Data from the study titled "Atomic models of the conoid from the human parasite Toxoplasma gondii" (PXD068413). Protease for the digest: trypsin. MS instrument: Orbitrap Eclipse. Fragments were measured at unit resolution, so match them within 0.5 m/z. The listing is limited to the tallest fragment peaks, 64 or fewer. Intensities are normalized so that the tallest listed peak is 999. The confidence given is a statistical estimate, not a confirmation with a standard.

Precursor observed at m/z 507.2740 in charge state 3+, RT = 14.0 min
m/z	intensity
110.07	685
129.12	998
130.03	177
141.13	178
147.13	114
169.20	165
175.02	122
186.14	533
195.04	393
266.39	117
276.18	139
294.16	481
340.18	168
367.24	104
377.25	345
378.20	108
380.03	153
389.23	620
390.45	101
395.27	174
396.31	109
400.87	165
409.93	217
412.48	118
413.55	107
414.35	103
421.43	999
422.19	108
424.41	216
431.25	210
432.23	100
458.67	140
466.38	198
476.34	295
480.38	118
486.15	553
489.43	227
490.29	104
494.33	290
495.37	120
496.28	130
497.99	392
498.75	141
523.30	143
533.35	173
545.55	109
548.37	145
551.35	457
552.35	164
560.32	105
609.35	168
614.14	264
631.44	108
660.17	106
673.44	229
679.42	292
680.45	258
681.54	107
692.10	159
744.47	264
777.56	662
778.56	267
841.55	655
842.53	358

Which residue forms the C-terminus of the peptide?
Lysine (K)

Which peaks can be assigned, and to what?
147.13 is y1; 431.25 is y3; 560.32 is y4; 673.44 is y5; 744.47 is y6; 841.55 is y7; 421.43 is y7^2+; 692.10 is y13^2+; 195.04 is b2; 395.27 is b4; 494.33 is b5; 551.35 is b6; 679.42 is b7; 340.18 is b7^2+; 424.41 is b9^2+; 545.55 is b11^2+; 129.12 is y1-H2O; 377.25 is b4-H2O; 533.35 is b6-H2O; 367.24 is a4; 523.30 is a6; 294.16 is y2 or b3; 409.93 is y11^3+ or b12^3+; 476.34 is b5-H2O or y8-H2O^2+; 614.14 is y11^2+ or b12^2+; 110.07 is imm. H; 378.20 is b4-H2O iso1; 495.37 is b5 iso1; 552.35 is b6 iso1; 842.53 is y7 iso1

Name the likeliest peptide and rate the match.
#1 HGVTVGKPAIEHM[Oxidation]K, firm, 99%

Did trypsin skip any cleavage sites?
None present.

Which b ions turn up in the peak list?
b2, b4, b5, b6, b7, b9 and b11.